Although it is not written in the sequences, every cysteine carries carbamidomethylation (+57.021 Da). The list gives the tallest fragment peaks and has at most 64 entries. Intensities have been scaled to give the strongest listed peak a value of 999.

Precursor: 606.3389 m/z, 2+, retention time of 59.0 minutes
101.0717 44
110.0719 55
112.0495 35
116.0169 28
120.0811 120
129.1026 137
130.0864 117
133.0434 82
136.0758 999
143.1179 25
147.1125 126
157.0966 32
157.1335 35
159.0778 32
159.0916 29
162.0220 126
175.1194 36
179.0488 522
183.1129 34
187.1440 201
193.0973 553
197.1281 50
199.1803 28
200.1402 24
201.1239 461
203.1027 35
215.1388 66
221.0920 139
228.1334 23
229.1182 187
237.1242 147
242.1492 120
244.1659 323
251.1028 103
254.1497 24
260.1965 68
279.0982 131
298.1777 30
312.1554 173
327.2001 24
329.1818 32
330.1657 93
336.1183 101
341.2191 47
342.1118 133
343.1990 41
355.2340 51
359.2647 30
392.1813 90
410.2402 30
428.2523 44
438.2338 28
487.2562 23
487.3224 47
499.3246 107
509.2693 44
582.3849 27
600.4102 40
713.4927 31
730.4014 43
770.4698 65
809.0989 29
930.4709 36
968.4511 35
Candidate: GYDYLIQVLK
Est. probability: 99%
Competing matches: none close
Mods: none; Error: +2.9 ppm; Cleavages seen: 8 of 9; Observed mass: 1210.663 Da; Order not fixed by the main ion series: G1-Y2
Fragment annotation: {"147.11": "y1", "260.20": "y2", "359.26": "y3", "487.32": "y4", "600.41": "y5", "713.49": "y6", "221.09": "b2", "336.12": "b3", "129.10": "y1-H2O", "130.09": "y1-NH3", "193.10": "a2", "341.22": "int. IQV", "355.23": "int. LIQ", "392.18": "int. DYL", "101.07": "Imm-Q", "136.08": "Imm-Y"}

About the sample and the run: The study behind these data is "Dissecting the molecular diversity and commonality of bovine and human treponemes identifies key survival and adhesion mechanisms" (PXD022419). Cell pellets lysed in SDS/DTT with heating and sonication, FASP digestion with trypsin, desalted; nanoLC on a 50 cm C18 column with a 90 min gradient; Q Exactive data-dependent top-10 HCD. Conditions of this sample: organism: Treponema pedis; material: cell pellet. Digest: trypsin. Instrument used: Q Exactive.